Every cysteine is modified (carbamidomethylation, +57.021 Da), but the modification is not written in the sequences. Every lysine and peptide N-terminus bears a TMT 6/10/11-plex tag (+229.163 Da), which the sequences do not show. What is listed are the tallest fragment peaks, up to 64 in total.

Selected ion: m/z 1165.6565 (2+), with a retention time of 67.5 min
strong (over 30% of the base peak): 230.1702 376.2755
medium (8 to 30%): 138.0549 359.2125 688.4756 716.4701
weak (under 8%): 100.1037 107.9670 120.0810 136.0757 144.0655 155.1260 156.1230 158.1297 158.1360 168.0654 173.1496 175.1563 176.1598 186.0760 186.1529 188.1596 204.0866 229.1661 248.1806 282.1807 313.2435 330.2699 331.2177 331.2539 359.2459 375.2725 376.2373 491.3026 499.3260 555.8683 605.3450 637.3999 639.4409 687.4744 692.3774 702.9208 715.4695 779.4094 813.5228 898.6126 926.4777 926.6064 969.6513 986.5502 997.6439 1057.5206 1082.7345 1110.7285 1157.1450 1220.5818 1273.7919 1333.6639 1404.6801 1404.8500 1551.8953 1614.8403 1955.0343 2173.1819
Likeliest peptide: EKPLALYMFSSNDK - 0.99
Theoretical neutral mass: 2329.2960 Da | Error: +1.0 ppm | Explained intensity: 74% | Precursor neutral mass: 2329.298 Da
Explained peaks:
120.0810,immonium F
136.0757,immonium Y
230.1702,whole tag
282.1807,int. PLA
331.2177,a1
359.2125,b1
359.2459,y1-NH3
376.2755,y1
491.3026,y2
605.3450,y3
637.3999,b7 2+
639.4409,int. KPLA
688.4756,a2
692.3774,y4
702.9208,b8 2+
716.4701,b2
779.4094,y5
813.5228,b3
898.6126,a4
926.4777,y6
926.6064,b4
969.6513,a5
986.5502,y13 2+
997.6439,b5
1057.5206,y7
1082.7345,a6
1110.7285,b6
1157.1450,precursor-NH3 2+
1220.5818,y8
1273.7919,b7
1333.6639,y9
1551.8953,b9
1614.8403,y12
1955.0343,b13

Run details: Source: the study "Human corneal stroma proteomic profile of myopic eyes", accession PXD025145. The sample was taken from Homo sapiens. The digestion used trypsin. Instrument and fragmentation method: Q Exactive, HCD.